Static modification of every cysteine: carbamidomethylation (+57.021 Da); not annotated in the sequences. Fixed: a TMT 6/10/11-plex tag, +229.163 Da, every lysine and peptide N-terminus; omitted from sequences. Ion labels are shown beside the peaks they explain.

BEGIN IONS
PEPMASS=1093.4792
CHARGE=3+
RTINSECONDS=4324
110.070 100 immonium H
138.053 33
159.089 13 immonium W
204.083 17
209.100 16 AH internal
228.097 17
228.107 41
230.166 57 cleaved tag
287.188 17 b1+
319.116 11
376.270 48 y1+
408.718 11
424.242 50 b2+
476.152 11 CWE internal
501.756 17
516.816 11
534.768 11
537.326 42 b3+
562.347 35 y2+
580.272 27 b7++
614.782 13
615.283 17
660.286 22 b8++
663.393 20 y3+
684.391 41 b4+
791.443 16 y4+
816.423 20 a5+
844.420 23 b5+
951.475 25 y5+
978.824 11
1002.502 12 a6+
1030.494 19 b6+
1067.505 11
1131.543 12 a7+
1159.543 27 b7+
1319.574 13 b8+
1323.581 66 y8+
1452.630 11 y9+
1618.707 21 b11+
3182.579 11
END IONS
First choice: GHLFCWECLGEAHEPCDCQTWK - 0.99
Modified residues: only the fixed ones | Backbone bonds with an ion: 16 of 21 | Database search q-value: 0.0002 | Taxon: Mus musculus | Order taken from the database: L9-E11, A12-H13, P15-D17

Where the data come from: In terms of species, the sample is from Mus musculus. Sample details: run type: fraction series; material: striatum; mixed conditions: vehicle + L-dopa and sitagliptin + L-dopa; fraction: fraction 03. Proteins were subjected to digestion with trypsin. Fragmentation by HCD; spectra measured on Orbitrap Exploris 240.